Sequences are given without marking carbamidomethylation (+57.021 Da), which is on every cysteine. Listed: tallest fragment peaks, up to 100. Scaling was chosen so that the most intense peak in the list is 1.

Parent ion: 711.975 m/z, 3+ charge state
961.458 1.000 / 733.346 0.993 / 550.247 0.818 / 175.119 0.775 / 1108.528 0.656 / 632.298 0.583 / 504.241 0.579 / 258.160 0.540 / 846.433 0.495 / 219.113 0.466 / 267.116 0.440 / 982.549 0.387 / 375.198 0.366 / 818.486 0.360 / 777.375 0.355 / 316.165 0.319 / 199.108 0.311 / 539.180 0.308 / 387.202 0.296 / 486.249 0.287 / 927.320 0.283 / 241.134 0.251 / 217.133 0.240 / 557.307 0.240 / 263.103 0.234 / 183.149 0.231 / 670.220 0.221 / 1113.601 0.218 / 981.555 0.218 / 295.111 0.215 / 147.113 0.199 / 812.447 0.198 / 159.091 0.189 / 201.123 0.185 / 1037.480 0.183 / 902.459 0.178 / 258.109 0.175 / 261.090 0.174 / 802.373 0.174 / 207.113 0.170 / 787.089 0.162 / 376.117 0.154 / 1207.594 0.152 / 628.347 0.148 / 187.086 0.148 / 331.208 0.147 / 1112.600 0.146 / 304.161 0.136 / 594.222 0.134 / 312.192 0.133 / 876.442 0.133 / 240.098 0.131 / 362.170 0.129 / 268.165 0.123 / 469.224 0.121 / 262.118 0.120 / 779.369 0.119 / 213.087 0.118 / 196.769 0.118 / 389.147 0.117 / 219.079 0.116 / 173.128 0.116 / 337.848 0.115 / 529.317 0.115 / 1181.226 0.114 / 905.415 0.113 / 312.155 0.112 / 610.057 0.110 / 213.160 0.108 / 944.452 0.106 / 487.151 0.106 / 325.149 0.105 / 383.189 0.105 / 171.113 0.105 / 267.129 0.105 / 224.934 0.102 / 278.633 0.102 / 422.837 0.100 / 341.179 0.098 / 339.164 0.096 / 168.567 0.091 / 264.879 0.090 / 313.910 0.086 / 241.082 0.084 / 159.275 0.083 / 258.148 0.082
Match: YMEDMEQVFDLTQEAER
Certainty: 0.99
Elemental formula: C90H136N22O34S2
Bonds covered: 13 of 16
Organism: Dicentrarchus labrax
Precursor neutral mass: 2132.903 Da
Annotation: 175.119 = y1; 267.116 = a2; 295.111 = b2; 304.161 = y2; 362.170 = int(VFD); 375.198 = y3; 376.117 = int(MED); 389.147 = int(MEQ); 504.241 = y4; 539.180 = b4; 632.298 = y5; 670.220 = b5; 733.346 = y6; 846.433 = y7; 927.320 = b7; 961.458 = y8; 1108.528 = y9; 1207.594 = y10

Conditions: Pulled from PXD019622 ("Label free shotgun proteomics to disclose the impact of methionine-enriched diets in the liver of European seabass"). The origin of the sample is Dicentrarchus labrax. Sample conditions: material: liver; time: 85 days of feeding. Enzymatic digestion was performed using trypsin. Mass spectrometer: Q Exactive.